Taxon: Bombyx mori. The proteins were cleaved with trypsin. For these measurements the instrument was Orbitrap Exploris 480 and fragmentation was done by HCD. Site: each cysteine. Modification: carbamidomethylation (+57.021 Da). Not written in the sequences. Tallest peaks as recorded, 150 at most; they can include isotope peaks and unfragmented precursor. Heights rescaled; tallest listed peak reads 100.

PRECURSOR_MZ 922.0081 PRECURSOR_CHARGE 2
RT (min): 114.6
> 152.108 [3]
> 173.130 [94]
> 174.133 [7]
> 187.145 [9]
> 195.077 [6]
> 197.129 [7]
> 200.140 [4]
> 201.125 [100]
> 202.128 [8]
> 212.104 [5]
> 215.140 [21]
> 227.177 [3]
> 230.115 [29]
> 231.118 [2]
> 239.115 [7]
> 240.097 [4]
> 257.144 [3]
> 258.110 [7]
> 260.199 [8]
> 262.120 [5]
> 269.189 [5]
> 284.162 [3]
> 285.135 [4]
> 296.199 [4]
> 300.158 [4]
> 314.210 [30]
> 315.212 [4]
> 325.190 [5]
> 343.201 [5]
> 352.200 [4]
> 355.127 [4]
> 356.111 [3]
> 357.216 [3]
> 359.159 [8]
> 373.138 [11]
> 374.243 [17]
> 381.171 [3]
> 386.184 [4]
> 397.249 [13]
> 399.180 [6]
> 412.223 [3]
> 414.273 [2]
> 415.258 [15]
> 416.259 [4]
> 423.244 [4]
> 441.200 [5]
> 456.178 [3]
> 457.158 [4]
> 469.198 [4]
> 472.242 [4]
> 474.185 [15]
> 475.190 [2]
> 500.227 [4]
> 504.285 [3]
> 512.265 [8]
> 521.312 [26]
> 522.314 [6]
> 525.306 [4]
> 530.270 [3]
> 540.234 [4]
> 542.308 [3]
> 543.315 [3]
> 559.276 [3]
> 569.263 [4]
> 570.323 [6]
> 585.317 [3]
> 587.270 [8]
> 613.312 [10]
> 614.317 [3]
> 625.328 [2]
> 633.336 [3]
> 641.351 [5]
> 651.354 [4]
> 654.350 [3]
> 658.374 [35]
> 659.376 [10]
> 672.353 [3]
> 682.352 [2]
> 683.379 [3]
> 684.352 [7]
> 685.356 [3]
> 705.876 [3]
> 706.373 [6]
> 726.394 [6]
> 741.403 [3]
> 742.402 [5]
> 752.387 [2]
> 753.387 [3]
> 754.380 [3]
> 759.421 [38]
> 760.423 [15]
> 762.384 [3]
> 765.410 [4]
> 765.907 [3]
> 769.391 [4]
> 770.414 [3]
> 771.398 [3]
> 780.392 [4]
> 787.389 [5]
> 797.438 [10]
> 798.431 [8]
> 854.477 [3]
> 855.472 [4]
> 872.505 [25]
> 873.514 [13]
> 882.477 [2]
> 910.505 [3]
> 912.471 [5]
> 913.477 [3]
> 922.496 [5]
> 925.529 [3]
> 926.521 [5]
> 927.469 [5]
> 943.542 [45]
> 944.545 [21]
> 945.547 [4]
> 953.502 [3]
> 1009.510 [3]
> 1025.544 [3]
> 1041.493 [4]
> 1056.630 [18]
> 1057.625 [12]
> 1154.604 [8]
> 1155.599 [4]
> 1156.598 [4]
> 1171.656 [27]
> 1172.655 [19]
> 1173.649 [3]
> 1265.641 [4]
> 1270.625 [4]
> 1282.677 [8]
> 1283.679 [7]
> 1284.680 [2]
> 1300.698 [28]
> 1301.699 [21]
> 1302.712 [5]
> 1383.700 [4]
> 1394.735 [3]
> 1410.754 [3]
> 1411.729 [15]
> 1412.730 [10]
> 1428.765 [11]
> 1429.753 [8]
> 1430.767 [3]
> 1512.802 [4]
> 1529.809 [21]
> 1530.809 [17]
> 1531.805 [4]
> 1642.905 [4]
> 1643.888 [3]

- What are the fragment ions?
  y2 at 260.199, y3 at 374.243, y4 at 521.312, y5 at 658.374, y6 at 759.421, y7 at 872.505, y8 at 943.542, y9 at 1056.630, y10 at 1171.656, y11 at 1300.698, y12 at 1428.765, y13 at 1529.809, y13++ at 765.410, y14 at 1642.905, b2 at 201.125, b3 at 314.210, b4 at 415.258, b5 at 543.315, b7 at 787.389, y3-NH3 at 357.216, y4-NH3 at 504.285, y5-NH3 at 641.351, y6-H2O at 741.403, y7-NH3 at 855.472, y8-H2O at 925.529, y8-NH3 at 926.521, y12-H2O at 1410.754, y12-NH3 at 1411.729, y12-H2O++ at 705.876, y12-NH3++ at 706.373, b3-H2O at 296.199, b4-H2O at 397.249, b5-H2O at 525.306, b6-H2O at 654.350, b9-H2O at 953.502, a2 at 173.130, int(LT-CO) at 187.145, int(LT-H2O) at 197.129, int(TQ-H2O) at 212.104, int(LT) at 215.140, int(LL) at 227.177, int(TQ) at 230.115, int(TH) at 239.115, int(HF-CO) at 257.144, int(QE) at 258.110, int(FN) at 262.120, int(HF) at 285.135, int(DIA) at 300.158, int(LTQ-H2O) at 325.190, int(LTQ) at 343.201, int(LTH) at 352.200, int(QED-H2O) at 355.127, int(TQE) at 359.159, int(QED) at 373.138, int(THF) at 386.184, int(HFN) at 399.180, int(LTQE) at 472.242, int(TQED) at 474.185, int(THFN) at 500.227, int(HFNL) at 512.265, a2 M+1 at 174.133, b2 M+1 at 202.128, int(TQ) M+1 at 231.118, b3 M+1 at 315.212, b4 M+1 at 416.259, int(TQED) M+1 at 475.190, y4 M+1 at 522.314, y5 M+1 at 659.376, y6 M+1 at 760.423, y13++ M+1 at 765.907, y7 M+1 at 873.514, y8 M+1 at 944.545, y8 M+2 at 945.547, y9 M+1 at 1057.625, y10 M+1 at 1172.655, y10 M+2 at 1173.649, y11 M+1 at 1301.699, y11 M+2 at 1302.712, y12-NH3 M+1 at 1412.730, y13 M+1 at 1530.809, y13 M+2 at 1531.805

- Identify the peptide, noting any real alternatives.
  1. SLLTQEDIALTHFNLK (confidence 99%)

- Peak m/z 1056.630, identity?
  m/z 1056.630 represents y9, namely the last 9 residues (IALTHFNLK), charge 1+.

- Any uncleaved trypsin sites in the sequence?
  No, none.